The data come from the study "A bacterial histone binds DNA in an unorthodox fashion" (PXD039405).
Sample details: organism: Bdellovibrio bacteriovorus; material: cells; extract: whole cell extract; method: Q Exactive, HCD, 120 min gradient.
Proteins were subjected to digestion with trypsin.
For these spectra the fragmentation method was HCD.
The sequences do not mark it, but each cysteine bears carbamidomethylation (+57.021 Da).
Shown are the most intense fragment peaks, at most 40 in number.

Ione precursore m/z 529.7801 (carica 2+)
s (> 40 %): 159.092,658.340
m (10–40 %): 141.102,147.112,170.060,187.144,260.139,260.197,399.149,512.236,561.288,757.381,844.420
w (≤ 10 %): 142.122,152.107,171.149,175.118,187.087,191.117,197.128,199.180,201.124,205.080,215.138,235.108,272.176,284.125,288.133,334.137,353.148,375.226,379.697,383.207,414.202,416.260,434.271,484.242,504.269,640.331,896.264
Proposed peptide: LTWPGEDLK - 0.99
Modifications: none
Precursor mass error: +1.2 ppm
Matched intensity: 73%
Cleavages seen: 7 of 8
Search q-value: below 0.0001
Protein match: Fibrinogen C-terminal domain-containing protein (Bd2581, Q6MK33)
Order not shown by the fragments: L1-T2
Fragment assignments:
| m/z | ion |
|---|---|
| 147.112 | y1+ |
| 159.092 | imm(W) |
| 187.144 | a2+ |
| 197.128 | b2-H2O+ |
| 215.138 | b2+ |
| 260.139 | internal TW-CO |
| 260.197 | y2+ |
| 284.125 | internal PGE |
| 288.133 | internal TW |
| 375.226 | y3+ |
| 383.207 | b3-H2O+ |
| 399.149 | internal PGED |
| 414.202 | y7-NH3++ |
| 504.269 | y4+ |
| 512.236 | internal PGEDL |
| 561.288 | y5+ |
| 640.331 | y6-H2O+ |
| 658.340 | y6+ |
| 844.420 | y7+ |